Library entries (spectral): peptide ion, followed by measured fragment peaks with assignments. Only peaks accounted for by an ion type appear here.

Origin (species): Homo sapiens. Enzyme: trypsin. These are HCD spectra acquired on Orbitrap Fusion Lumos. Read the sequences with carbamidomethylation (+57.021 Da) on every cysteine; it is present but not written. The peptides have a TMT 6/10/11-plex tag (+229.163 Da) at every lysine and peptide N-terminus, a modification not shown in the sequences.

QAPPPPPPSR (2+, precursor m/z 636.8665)
• 175.12	181 "y(1)"
• 195.11	43 "int. PP"
• 230.17	457 "intact tag"
• 266.15	29 "int. APP"
• 325.69	49 "y(6)^2+"
• 330.23	197 "a(1)"
• 358.23	753 "b(1)"
• 374.21	73 "y(7)^2+"
• 401.27	219 "a(2)"
• 422.74	51 "y(8)^2+"
• 429.27	963 "b(2)"
• 439.23	99 "y(4)-NH3"
• 456.26	56 "y(4)"
• 526.32	210 "b(3)"
• 536.28	113 "y(5)-NH3"
• 553.31	128 "y(5)"
• 623.37	58 "b(4)"
• 627.86	245 "p-H2O^2+"
• 633.34	138 "y(6)-NH3"
• 650.36	297 "y(6)"
• 747.41	337 "y(7)"
• 800.45	39 "b(6)-NH3"
• 827.44	74 "y(8)-NH3"
• 844.47	1000 "y(8)"
• 915.50	356 "y(9)"
Confidence: almost certain, 99%

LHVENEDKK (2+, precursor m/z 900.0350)
• 230.17	1000 "intact tag"
• 315.26	233 "a(1)"
• 343.25	717 "b(1)"
• 376.27	269 "y(1)"
• 480.31	836 "b(2)"
• 579.39	331 "b(3)"
• 708.41	335 "b(4)"
• 728.91	464 "y(8)^2+"
• 733.53	978 "y(2)"
• 822.47	499 "b(5)"
• 848.55	246 "y(3)"
• 891.02	233 "p-H2O^2+"
• 1066.54	729 "b(7)"
• 1091.65	304 "y(5)"
• 1220.70	517 "y(6)"
• 1456.80	335 "y(8)"
Confidence: almost certain, 99%

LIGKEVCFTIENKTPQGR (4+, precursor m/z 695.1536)
• 120.08	107 "imm. F"
• 175.12	223 "y(1)"
• 230.17	1000 "intact tag"
• 315.26	236 "a(1)"
• 343.25	532 "b(1)"
• 435.81	114 "b(4)^2+"
• 440.22	180 "y(4)-NH3"
• 456.34	202 "b(2)"
• 457.25	443 "y(4)"
• 500.34	580 "b(5)^2+"
• 515.30	479 "y(7)^2+"
• 549.87	375 "b(6)^2+"
• 558.30	178 "y(5)"
• 629.88	426 "b(7)^2+"
• 636.36	133 "y(9)^2+"
• 686.89	153 "y(10)^2+"
• 690.65	243 "p-H2O^4+"
• 690.90	646 "p-NH3^4+"
• 691.15	542 "p-NH3^4+ 13C"
• 703.42	216 "b(8)^2+"
• 740.78	219 "b(13)^3+"
• 744.94	209 "b(9)-H2O^2+"
• 753.94	459 "b(9)^2+"
• 760.43	241 "y(11)^2+"
• 774.46	411 "b(14)^3+"
• 810.49	142 "b(10)^2+"
• 812.46	311 "y(17)^3+"
• 812.79	614 "y(17)^3+ 13C"
• 840.45	342 "y(12)^2+"
• 868.49	444 "b(17)^3+"
• 889.98	220 "y(13)^2+"
• 954.49	111 "y(14)^2+"
• 1029.60	154 "y(7)"
• 1158.64	171 "y(8)"
Confidence: almost certain, 99%

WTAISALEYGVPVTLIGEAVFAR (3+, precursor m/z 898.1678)
• 120.08	26 "imm. F"
• 136.07	267 "imm. Y"
• 169.13	175 "int. VP-CO"
• 175.12	89 "y(1)"
• 197.13	120 "int. VP"
• 215.14	35 "int. TL"
• 230.17	92 "intact tag"
• 243.13	71 "int. LE"
• 254.15	34 "int. GVP"
• 258.11	78 "int. GEA"
• 280.16	122 "int. PVT-H2O"
• 298.18	140 "int. PVT"
• 371.19	37 "int. IGEA"
• 376.20	34 "y(3)-NH3"
• 393.23	52 "y(3)"
• 411.26	80 "int. PVTL"
• 416.25	64 "b(1)"
• 517.30	70 "b(2)"
• 524.35	36 "int. PVTLI"
• 563.33	107 "y(5)"
• 588.33	246 "b(3)"
• 692.37	68 "y(6)"
• 701.42	308 "b(4)"
• 749.39	339 "y(7)"
• 770.44	168 "b(5)-H2O"
• 788.45	232 "b(5)"
• 841.48	219 "b(6)-H2O"
• 859.49	566 "b(6)"
• 862.48	216 "y(8)"
• 972.57	247 "b(7)"
• 975.56	105 "y(9)"
• 1073.62	29 "a(8)"
• 1076.61	232 "y(10)"
• 1101.61	403 "b(8)"
• 1175.68	36 "y(11)"
• 1254.73	24 "y(12)-H2O"
• 1255.72	34 "y(12)-H2O 13C"
• 1264.69	43 "b(9)"
• 1272.73	1000 "y(12)"
• 1321.70	165 "b(10)"
• 1420.78	62 "b(11)"
• 1421.77	63 "b(11) 13C"
• 1428.81	64 "y(14)"
• 1429.83	77 "y(14) 13C"
Confidence: almost certain, 99%